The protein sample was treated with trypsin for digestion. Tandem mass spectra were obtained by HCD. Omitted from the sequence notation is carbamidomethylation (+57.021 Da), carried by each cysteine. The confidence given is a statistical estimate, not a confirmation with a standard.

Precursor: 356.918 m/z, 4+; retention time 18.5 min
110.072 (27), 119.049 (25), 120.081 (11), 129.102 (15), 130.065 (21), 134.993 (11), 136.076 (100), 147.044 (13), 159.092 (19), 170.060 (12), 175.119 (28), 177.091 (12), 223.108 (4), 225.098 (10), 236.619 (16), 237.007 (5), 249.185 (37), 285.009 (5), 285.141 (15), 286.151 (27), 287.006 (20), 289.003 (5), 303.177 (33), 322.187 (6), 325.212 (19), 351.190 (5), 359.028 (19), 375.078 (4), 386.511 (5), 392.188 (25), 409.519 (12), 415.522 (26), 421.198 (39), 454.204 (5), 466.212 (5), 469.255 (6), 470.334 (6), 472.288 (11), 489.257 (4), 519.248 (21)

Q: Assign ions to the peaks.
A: [(175.119, "y1 +R"), (303.177, "y2 +Q"), (489.257, "y3 +W"), (519.248, "y7^2+"), (392.188, "y8^3+ +H"), (421.198, "y9^3+ +S"), (286.151, "y2-NH3"), (236.619, "y3-NH3^2+"), (223.108, "a2"), (225.098, "internal SH"), (110.072, "imm. H"), (136.076, "imm. Y"), (159.092, "imm. W")]

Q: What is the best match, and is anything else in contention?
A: YSHDRYNWQR [99%]

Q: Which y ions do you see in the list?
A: y1, y2, y3, y7, y8 and y9.

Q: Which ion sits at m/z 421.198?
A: m/z 421.198, ion y9^3+, the last 9 residues (SHDRYNWQR), charge 3+.

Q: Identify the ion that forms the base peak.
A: m/z 136.076 is due to imm. Y, that is, the immonium ion of tyrosine.